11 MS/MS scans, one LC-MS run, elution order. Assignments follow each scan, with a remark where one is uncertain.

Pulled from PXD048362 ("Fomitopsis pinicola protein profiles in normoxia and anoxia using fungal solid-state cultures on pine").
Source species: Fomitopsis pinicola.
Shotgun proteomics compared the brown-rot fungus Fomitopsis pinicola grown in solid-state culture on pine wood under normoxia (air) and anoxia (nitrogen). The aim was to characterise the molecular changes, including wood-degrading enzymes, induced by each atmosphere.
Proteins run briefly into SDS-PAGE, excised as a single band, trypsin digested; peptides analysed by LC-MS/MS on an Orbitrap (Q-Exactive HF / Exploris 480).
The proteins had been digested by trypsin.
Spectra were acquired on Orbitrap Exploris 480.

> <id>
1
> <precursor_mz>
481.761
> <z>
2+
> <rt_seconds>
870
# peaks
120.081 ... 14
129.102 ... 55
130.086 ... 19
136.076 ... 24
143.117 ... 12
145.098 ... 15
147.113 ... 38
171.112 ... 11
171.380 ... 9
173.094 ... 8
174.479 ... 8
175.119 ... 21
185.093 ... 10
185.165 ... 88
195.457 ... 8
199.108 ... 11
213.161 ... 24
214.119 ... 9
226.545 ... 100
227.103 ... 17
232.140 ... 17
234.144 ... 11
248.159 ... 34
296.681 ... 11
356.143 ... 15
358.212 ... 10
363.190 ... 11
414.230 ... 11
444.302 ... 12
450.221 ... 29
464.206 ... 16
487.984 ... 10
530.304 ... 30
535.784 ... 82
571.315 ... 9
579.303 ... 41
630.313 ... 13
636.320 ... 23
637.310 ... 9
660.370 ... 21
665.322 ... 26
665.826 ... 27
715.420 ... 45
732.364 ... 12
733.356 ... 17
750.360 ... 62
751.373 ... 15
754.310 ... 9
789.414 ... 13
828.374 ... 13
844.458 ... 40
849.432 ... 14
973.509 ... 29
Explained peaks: 147.113 y1 | 248.159 y2 | 363.190 y3 | 450.221 y4 | 636.320 y6 | 750.360 y7 | 849.432 y8 | 213.161 b2 | 414.230 b4 | 129.102 y1-H2O | 130.086 y1-NH3 | 732.364 y7-H2O | 185.165 a2
Putative peptide: LVNSVSDTK
Confidence in the match: 0.99
Protein: UTP--glucose-1-phosphate uridylyltransferase (FOMPIDRAFT_1047699, S8EDJ0)

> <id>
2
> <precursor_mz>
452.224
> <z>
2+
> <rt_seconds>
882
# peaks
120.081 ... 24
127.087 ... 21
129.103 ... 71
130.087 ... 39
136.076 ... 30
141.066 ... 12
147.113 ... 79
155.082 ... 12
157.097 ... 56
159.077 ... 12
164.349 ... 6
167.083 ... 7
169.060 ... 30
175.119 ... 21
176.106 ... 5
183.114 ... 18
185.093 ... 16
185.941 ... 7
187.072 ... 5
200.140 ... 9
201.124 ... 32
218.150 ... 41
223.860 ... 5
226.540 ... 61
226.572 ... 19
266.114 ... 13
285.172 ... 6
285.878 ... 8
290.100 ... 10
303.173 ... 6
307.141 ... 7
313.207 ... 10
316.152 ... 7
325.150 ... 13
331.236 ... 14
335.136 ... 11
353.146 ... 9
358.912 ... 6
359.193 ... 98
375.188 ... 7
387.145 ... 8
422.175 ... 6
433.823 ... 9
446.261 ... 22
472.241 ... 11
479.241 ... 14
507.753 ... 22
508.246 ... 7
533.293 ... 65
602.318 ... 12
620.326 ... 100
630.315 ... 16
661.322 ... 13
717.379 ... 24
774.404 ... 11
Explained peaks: 147.113 y1 | 218.150 y2 | 331.236 y3 | 446.261 y4 | 533.293 y5 | 620.326 y6 | 717.379 y7 | 359.193 y7²⁺ | 774.404 y8 | 187.072 b2 | 129.103 y1-H2O | 130.087 y1-NH3 | 200.140 y2-H2O | 201.124 y2-NH3 | 602.318 y6-H2O | 169.060 b2-H2O | 266.114 b3-H2O | 353.146 b4-H2O | 159.077 a2 | 127.087 internal-GP-CO | 155.082 internal-GP | 157.097 internal-PS-CO | 167.083 internal-PS-H2O | 185.093 internal-PS | 290.100 internal-SSD | 316.152 internal-SDL
Putative peptide: EGPSSDLAK
Confidence in the match: 0.99
Protein: Formate dehydrogenase (FOMPIDRAFT_1168917, S8F027)

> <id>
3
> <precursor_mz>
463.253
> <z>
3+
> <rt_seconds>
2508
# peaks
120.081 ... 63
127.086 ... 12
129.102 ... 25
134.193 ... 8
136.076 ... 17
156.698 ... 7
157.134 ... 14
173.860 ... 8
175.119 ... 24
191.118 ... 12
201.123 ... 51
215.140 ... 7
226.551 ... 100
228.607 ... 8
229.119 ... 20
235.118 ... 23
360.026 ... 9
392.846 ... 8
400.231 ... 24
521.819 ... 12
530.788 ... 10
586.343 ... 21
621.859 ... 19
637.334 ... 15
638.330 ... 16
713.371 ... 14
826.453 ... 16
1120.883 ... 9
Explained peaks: 175.119 y1 | 400.231 y4 | 713.371 y7 | 826.453 y8 | 530.788 y10²⁺ | 229.119 b2 | 201.123 a2
Putative peptide: DLVPHINAQPAGR
Confidence in the match: 0.99
Protein: Protein kinase domain-containing protein (FOMPIDRAFT_1112907, S8EIJ1)

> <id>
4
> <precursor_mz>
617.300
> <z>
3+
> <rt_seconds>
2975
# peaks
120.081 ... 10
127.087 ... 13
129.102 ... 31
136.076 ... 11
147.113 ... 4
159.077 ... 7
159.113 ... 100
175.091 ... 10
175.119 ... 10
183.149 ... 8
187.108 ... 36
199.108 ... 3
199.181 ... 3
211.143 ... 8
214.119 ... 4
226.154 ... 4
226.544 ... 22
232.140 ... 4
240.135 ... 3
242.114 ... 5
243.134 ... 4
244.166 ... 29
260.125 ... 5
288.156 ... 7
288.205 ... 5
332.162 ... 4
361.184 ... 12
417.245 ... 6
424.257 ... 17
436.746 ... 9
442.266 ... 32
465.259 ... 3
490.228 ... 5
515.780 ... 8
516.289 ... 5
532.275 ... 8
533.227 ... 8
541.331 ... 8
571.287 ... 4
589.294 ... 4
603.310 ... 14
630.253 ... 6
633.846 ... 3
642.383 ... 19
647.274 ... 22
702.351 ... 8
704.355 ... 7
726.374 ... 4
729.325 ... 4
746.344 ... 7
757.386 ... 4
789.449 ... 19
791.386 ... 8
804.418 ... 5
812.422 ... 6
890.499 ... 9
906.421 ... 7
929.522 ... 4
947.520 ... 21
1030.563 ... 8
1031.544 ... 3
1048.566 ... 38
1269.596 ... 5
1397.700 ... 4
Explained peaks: 175.119 y1 | 288.205 y2 | 417.245 y3 | 532.275 y4 | 603.310 y5 | 704.355 y6 | 791.386 y7 | 906.421 y8 | 702.351 b6 | 175.091 a2
Putative peptide: AMEKLEIEDSTADELR
Confidence in the match: 0.90
Probable co-eluting peptide: SVTGTFTVPTPK [z=2] - 147.113 y1 | 187.108 b2 | 244.166 y2 | 288.156 b3 | 442.266 y4 | 541.331 y5 | 642.383 y6 | 789.449 y7 | 890.499 y8 | 947.520 y9 | 1048.566 y10

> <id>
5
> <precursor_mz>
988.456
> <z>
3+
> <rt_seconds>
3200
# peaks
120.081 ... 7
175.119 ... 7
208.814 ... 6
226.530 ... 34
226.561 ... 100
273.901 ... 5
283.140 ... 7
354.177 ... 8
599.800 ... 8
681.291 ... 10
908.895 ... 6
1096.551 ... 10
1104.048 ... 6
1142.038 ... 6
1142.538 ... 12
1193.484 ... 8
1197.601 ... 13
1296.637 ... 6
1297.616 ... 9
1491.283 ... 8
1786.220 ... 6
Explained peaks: 175.119 y1 | 1096.551 y10 | 1197.601 y11 | 1142.038 y23²⁺ | 354.177 b4 | 681.291 b7 | 1193.484 b13 | 283.140 internal-PAN | 120.081 immonium F | 1142.538 y23²⁺ iso1
Putative peptide: APANPDDPGEGDGFAGQAVTNSNEGHGLLR
Confidence in the match: 0.60
Close rivals: another sequence or form (prob. 0.40)

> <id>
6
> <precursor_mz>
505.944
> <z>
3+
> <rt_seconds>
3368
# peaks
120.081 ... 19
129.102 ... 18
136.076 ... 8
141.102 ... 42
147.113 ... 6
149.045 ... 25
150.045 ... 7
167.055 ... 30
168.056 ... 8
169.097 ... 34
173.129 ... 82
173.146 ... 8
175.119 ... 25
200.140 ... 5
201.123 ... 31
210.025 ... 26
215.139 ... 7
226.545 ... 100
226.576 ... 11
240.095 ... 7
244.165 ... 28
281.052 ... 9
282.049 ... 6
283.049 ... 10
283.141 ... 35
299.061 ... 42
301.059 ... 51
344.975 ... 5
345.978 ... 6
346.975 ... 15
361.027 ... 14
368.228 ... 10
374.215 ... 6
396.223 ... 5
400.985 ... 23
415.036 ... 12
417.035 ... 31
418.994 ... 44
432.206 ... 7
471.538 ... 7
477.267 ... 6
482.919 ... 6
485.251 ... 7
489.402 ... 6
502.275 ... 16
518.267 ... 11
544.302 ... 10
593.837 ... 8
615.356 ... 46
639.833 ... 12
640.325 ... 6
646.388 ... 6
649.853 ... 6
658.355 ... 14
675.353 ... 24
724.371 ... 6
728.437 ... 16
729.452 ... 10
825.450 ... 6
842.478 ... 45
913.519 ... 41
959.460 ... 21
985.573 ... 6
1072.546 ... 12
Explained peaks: 147.113 y1 | 244.165 y2 | 544.302 y9²⁺ | 593.837 y10²⁺ | 396.223 y10³⁺ | 658.355 y11²⁺ | 201.123 b2 | 129.102 y1-H2O | 173.129 a2 | 120.081 immonium F
Putative peptide: SLEVSFRPQDLPK
Confidence in the match: 0.90

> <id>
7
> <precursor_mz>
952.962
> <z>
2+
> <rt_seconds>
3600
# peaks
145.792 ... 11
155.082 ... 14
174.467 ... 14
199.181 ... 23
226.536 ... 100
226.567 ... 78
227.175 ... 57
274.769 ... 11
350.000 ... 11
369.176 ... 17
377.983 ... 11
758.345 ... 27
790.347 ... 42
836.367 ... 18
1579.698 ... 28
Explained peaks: 836.367 y8 | 1579.698 y15 | 790.347 y15²⁺ | 227.175 b2 | 758.345 y15-CH4SO²⁺ | 199.181 a2 | 369.176 internal-PGVD
Putative peptide: ILVPGVDEM[+15.9949]VSAASDEEK
Confidence in the match: 0.60
Close rivals: another sequence or form (prob. 0.40)

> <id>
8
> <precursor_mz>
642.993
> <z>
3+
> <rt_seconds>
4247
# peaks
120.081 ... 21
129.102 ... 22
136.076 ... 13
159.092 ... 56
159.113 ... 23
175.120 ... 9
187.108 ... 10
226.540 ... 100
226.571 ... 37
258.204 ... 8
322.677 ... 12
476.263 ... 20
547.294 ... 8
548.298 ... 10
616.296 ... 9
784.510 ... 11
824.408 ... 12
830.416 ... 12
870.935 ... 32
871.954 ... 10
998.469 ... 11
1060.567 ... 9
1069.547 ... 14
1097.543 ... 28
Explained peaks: 175.120 y1 | 476.263 y4 | 547.294 y5 | 322.677 y6²⁺ | 830.416 y7 | 870.935 y16²⁺ | 187.108 b2 | 616.296 b6 | 998.469 b10 | 1097.543 b11 | 159.113 a2 | 1069.547 a11 | 120.081 immonium F | 159.092 immonium W
Putative peptide: SVSADRGPPMVWPAPFGR
Confidence in the match: 0.90
Protein: ATP citrate synthase (FOMPIDRAFT_1056543, S8DIY9)

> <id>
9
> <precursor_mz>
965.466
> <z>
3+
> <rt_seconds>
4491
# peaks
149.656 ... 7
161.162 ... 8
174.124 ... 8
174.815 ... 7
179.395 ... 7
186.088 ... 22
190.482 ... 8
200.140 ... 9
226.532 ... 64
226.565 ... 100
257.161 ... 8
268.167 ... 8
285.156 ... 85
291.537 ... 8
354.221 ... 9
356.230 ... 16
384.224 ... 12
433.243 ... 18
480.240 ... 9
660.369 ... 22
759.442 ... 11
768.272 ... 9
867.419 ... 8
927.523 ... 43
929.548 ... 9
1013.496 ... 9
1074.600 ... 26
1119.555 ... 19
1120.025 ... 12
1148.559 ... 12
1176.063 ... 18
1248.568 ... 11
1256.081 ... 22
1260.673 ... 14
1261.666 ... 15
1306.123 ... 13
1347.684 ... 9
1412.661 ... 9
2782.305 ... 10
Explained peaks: 433.243 y4 | 660.369 y6 | 759.442 y7 | 927.523 y9 | 1074.600 y10 | 1260.673 y11 | 1013.496 y18²⁺ | 1176.063 y22²⁺ | 1256.081 y23²⁺ | 285.156 b3 | 384.224 b4 | 257.161 a3 | 356.230 a4 | 186.088 internal-GQ | 268.167 internal-PAV | 1261.666 y11 iso1
Putative peptide: VGQVC[+57.0215]GGPNGAWNAHEWFPAVVQSAQK
Confidence in the match: 0.90
Protein: Polyketide synthase-like phosphopantetheine-binding domain-containing protein (FOMPIDRAFT_1026200, S8DLR4)

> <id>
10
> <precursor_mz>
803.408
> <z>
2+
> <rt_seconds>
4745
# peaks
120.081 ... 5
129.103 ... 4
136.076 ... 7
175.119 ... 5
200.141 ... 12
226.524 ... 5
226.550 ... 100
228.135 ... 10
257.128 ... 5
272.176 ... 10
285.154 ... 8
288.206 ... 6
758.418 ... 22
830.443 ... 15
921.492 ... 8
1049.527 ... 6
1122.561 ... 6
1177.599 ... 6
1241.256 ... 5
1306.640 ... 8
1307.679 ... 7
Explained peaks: 175.119 y1 | 758.418 y6 | 921.492 y7 | 1049.527 y8 | 1177.599 y9 | 1306.640 y10 | 272.176 a2 | 120.081 immonium F | 136.076 immonium Y
Putative peptide: WLEQQYPPLFER
Confidence in the match: 0.99
Protein: Alpha-mannosidase (FOMPIDRAFT_129991, S8DQ91)

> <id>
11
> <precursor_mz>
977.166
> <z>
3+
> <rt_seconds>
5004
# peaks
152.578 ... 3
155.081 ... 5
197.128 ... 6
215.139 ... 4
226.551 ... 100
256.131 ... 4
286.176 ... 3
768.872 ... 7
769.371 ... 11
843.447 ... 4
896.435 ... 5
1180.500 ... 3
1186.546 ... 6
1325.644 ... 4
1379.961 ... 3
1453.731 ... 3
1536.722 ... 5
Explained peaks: 197.128 y3²⁺ | 1186.546 y11 | 1536.722 y15 | 768.872 y15²⁺ | 896.435 y18²⁺ | 215.139 b2 | 286.176 b3 | 843.447 b8 | 256.131 internal-PGT | 769.371 y15²⁺ iso1
Putative peptide: TIAIQC[+57.0215]GVPVVPGTPGPVGSYQDGDAFVK
Confidence in the match: 0.90
Protein: Pyruvate carboxylase (FOMPIDRAFT_1023509, S8FHS0)